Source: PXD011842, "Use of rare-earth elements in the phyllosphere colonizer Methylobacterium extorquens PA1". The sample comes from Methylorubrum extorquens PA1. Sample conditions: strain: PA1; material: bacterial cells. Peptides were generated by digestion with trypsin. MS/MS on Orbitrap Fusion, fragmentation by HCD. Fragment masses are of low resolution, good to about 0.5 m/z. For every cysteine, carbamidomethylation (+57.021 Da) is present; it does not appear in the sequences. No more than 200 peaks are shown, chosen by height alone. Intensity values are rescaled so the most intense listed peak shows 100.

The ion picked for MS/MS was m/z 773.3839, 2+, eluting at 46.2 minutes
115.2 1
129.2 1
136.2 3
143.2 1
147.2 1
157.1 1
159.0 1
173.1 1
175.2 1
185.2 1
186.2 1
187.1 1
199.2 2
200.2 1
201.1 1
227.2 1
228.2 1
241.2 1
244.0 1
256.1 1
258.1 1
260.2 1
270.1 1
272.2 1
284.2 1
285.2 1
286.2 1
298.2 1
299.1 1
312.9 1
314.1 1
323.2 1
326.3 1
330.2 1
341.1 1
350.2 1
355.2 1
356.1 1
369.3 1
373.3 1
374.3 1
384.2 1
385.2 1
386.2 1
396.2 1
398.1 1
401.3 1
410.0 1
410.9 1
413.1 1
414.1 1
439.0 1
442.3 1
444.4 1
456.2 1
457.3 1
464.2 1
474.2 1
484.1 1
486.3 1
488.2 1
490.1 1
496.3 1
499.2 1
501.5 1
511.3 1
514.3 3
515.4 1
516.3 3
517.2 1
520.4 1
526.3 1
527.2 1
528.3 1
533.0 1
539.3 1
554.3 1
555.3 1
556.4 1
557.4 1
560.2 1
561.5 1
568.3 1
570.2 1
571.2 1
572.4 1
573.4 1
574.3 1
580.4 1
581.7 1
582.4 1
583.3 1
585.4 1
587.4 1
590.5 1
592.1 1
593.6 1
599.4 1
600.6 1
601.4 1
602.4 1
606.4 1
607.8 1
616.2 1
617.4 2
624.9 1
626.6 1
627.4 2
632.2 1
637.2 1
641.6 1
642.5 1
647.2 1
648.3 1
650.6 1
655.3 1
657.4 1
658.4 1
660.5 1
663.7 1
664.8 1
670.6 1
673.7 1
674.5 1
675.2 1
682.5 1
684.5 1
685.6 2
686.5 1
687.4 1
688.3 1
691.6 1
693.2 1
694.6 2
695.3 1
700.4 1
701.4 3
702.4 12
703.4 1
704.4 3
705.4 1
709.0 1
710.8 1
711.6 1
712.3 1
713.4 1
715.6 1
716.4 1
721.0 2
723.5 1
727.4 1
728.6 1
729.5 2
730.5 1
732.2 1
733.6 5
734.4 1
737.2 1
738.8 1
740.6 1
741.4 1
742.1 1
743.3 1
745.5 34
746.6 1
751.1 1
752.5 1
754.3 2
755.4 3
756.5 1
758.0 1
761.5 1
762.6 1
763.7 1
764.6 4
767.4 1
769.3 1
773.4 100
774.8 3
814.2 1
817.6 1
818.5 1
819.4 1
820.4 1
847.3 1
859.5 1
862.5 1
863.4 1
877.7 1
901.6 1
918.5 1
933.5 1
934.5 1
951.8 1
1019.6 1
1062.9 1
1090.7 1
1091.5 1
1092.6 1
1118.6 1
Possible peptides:
- [+43.0058]-VGQQATTLSGGEAQR	strong, 90%
Molecular formula: C61H104N22O25
Calculated mass: 1544.7543 Da
Intensity explained: 11%
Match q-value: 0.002
Taxon: Methylorubrum extorquens
Peak annotations:
115.2  a1
143.2  b1
175.2  y1
456.2  b4
617.4  y6
701.4  a7
702.4  y14²⁺
704.4  y7
705.4  y7 iso1
729.5  b7
730.5  b7 iso1
764.6  precursor-H2O²⁺
918.5  y9
1019.6  y10
1090.7  y11